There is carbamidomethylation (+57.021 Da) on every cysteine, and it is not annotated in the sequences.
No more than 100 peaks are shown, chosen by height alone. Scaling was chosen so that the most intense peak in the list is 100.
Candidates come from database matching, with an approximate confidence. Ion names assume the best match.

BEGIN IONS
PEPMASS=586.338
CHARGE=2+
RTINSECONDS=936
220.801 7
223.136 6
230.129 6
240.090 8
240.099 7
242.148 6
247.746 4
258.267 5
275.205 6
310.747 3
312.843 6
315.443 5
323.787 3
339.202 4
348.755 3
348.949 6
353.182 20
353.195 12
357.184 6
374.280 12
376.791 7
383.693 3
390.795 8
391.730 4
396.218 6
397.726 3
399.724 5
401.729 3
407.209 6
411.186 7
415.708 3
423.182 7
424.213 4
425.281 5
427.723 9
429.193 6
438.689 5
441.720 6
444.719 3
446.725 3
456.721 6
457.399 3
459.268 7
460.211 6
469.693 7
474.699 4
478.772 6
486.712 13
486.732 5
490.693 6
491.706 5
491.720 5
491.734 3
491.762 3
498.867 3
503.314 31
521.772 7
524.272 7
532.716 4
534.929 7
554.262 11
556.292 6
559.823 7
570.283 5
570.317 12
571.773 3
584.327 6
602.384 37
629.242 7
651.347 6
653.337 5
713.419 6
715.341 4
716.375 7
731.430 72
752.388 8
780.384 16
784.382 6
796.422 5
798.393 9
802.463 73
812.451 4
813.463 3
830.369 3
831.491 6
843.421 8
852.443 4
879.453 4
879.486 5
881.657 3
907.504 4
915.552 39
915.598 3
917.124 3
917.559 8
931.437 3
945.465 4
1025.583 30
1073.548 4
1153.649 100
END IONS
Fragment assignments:
240.10 b2-NH3+
242.15 int. QL
275.21 y2+
353.18 b3-NH3+
374.28 y3+
401.73 y7++
424.21 b4-NH3+
429.19 int. AEVE
503.31 y4+
570.28 b5+
602.38 y5+
651.35 b6-H2O+
713.42 y6-H2O+
731.43 y6+
780.38 b7-H2O+
798.39 b7+
802.46 y7+
879.45 b8-H2O+
915.55 y8+
1025.58 b9+
First choice: QQLAEVEVKK
Match confidence: 0.99
Modified residues: none; Elemental formula: C51H90N14O17; Calculated mass: 1170.6608 Da; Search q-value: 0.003; Protein match: Major vault protein (MVP, Q3SYU9); Species: Bos taurus; Neutral mass: 1170.661 Da

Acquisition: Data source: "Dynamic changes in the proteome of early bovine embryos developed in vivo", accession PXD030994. The sample was prepared from Bos taurus. Conditions of this sample: strain: Holstein (donor dams); material: pooled embryos; setting: developed in vivo; time: blastocyst. Protease for the digest: trypsin. Measurements were performed with timsTOF Pro as the instrument.